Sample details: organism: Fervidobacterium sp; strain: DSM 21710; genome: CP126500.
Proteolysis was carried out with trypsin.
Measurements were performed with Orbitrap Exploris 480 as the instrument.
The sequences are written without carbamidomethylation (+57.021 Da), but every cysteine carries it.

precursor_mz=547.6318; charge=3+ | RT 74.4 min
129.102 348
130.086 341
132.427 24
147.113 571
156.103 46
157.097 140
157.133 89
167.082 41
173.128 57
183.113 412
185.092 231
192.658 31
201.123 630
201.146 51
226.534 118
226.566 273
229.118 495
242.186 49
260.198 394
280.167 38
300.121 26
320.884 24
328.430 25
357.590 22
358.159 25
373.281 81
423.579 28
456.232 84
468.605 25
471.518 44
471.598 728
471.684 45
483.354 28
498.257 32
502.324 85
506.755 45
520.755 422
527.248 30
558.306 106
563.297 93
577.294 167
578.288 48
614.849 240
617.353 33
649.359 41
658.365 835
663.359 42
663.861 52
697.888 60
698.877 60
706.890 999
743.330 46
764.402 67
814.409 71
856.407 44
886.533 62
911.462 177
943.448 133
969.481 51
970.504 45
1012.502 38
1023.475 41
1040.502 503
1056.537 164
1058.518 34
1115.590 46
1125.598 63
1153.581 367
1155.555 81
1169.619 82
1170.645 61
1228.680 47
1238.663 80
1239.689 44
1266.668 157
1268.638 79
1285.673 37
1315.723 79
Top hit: LDPSINDRLDEILK, 99%
Theoretical neutral mass: 1639.8781 Da | Explained intensity: 60% | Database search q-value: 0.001 | Residues whose order the peaks leave open: N6-D7
Fragment assignments: 147.113 is y1; 260.198 is y2; 373.281 is y3; 502.324 is y4; 617.353 is y5; 886.533 is y7; 558.306 is y9++; 1228.680 is y10; 614.849 is y10++; 1315.723 is y11; 658.365 is y11++; 706.890 is y12++; 471.598 is y12+++; 764.402 is y13++; 229.118 is b2; 911.462 is b8; 456.232 is b8++; 129.102 is y1-H2O; 130.086 is y1-NH3; 242.186 is y2-H2O; 649.359 is y11-H2O++; 697.888 is y12-H2O++; 201.123 is a2; 157.097 is int(PS-CO); 167.082 is int(PS-H2O); 185.092 is int(PS); 300.121 is int(DPS); 358.159 is int(LDE); 527.248 is int(PSIND)